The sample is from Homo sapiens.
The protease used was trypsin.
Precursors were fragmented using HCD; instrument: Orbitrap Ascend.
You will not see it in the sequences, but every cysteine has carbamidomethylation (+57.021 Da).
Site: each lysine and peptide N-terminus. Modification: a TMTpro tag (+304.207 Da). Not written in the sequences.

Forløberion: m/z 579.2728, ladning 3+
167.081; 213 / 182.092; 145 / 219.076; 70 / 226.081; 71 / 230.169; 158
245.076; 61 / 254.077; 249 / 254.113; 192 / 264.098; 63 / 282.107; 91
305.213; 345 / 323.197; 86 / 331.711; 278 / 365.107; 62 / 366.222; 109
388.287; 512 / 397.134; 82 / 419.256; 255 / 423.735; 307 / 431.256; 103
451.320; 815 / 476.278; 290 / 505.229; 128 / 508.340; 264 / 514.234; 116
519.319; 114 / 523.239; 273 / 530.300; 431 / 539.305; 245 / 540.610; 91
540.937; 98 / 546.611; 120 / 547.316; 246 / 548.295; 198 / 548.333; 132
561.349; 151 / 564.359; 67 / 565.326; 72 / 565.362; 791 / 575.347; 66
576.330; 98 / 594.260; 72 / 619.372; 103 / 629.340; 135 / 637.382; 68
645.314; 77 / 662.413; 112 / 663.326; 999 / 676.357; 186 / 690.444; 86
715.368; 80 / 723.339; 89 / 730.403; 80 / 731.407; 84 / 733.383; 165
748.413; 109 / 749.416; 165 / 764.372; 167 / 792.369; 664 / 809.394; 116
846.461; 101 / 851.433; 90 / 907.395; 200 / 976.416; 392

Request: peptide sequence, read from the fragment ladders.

Given a precursor m/z of 579.2728 and a charge of 3+, the neutral mass equals 1734.797 Da.

From a start of water plus a proton (19.018), the y ions read from the C-terminal end:
y1 451.320: +432.302 = K(+304.21)
y2 565.362: +114.042 = N
y3 662.413: +97.051 = P
Subtracting the last y ion from MH+: 1073.39 = a stretch of undetermined residues

Starting from a proton (1.007), the b series reads from the N-terminus:
b1 419.256: +418.249 = N with the terminal +304.21
b2 548.295: +129.039 = E
b3 663.326: +115.031 = D
b4 792.369: +129.043 = E
b5 907.395: +115.026 = D

b 907.395 plus y 662.413 differs from the neutral mass plus two protons by 167.00 = S(+79.97)

The assignment is NEDEDS[Phospho]PNK, and calculation gives its mass as 1734.796 Da.

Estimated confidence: confident, 99%
Marked peaks:
245.076 → internal-ED
305.213 → whole tag
323.197 → y3-NH3^2
331.711 → y3^2
366.222 → y4-H3PO4^2
419.256 → b1
423.735 → y5-H3PO4^2
451.320 → y1
546.611 → precursor-H3PO4^3
548.295 → b2
548.333 → y2-NH3
565.362 → y2
645.314 → b3-H2O
662.413 → y3
663.326 → b3
764.372 → a4
792.369 → b4
846.461 → y5-H3PO4
907.395 → b5
976.416 → b6-H3PO4